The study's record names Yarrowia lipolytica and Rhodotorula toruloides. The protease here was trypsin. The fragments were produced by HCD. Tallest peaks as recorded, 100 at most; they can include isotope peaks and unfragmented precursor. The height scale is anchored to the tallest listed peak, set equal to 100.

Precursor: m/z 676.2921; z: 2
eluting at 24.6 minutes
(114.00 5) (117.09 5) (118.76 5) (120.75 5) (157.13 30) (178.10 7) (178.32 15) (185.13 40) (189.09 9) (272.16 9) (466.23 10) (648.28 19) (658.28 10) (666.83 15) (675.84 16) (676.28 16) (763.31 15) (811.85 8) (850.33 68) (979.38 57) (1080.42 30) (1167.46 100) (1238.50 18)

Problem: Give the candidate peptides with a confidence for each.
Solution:
1. LASTESDC(nem)SSAR, probability 0.99

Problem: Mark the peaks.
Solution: 648.28 [y5+] | 763.31 [y6+] | 850.33 [y7+] | 979.38 [y8+] | 1080.42 [y9+] | 1167.46 [y10+] | 1238.50 [y11+] | 185.13 [b2+] | 272.16 [b3+] | 157.13 [a2+] | 189.09 [int(ST)]

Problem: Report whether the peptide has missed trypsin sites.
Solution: No, none.

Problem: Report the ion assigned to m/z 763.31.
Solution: m/z 763.31 corresponds to y6+, i.e. the last 6 residues (DCSSAR), charge 1+.